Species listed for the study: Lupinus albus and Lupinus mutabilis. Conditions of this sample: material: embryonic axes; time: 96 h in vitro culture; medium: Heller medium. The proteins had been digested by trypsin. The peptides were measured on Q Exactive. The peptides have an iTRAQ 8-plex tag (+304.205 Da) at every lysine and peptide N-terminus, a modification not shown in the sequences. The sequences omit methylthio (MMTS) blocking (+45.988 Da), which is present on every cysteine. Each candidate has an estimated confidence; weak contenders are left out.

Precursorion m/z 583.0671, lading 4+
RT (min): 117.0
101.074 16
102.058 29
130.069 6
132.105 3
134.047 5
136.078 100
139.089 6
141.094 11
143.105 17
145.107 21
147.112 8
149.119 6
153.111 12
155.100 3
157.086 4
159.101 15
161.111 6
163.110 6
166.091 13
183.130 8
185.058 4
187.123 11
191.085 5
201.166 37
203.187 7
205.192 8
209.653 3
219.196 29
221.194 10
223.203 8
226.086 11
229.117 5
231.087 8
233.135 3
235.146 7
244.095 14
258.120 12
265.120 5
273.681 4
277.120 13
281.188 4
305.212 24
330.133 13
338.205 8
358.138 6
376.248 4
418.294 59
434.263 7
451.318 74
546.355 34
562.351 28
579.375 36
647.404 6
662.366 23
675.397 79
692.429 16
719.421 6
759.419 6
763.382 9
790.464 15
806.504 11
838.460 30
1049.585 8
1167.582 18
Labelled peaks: 451.32 = y1 +K; 579.38 = y2 +Q; 806.50 = y4 +NI; 1049.59 = y6 +NE; 418.29 = b1 +L; 546.36 = b2 +Q; 675.40 = b3 +E; 838.46 = b4 +Y; 1167.58 = b7 +VDD; 562.35 = y2-NH3; 647.40 = a3; 229.12 = int(DI); 358.14 = int(NEN); 136.08 = immonium Y; 305.21 = whole tag
ID: LQEYVDDINENIQK (0.99)
Mods: only the fixed ones
Calculated mass: 2328.2423 Da
Bonds covered: 9 of 13
Observed mass: 2328.239 Da
Order not shown by the fragments: V5-D7, N9-E10, N11-I12